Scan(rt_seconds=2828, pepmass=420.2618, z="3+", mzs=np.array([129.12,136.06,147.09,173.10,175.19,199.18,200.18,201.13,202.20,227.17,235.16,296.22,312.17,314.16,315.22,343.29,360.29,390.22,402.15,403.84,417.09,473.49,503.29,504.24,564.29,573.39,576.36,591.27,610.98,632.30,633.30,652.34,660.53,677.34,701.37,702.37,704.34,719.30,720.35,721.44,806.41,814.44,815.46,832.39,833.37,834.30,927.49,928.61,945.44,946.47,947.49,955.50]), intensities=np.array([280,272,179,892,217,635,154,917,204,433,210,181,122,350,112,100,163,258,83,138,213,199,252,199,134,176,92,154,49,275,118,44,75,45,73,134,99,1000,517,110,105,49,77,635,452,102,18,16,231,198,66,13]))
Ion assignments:
y1 +K	147.09
y3 +SR	390.22
y4 +I	503.29
y5 +E	632.30
y6 +S	719.30
y6^2+	360.29
y7 +L	832.39
y7^2+	417.09
y8 +L	945.44
y8^2+	473.49
y10^2+ +SL	573.39
b2 +LS	201.13
y1-18	129.12
y6-18	701.37
y6-17	702.37
y7-18	814.44
y7-17	815.46
y8-18	927.49
y10-18^2+	564.29
b3-18	296.22
a2	173.10
b3 or b6^2+	314.16
y5 isotope	633.30
y6 isotope	720.35
Possible peptides:
1. LSLLLSEISRK (confidence 99%)
Formula: C56H103N15O17
Mass error: -1.6 ppm
Source protein: Pachytene checkpoint protein 2 homolog (Trip13, Q3UA06)
Location: 369-379
Species: Mus musculus
Observed mass: 1257.764 Da
Residues the ladder does not order: S9-R10

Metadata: Peptides were generated by digestion with trypsin. Instrument used: Orbitrap Fusion. Fragmentation used: HCD. MS2 resolution: low (0.5 m/z tolerance).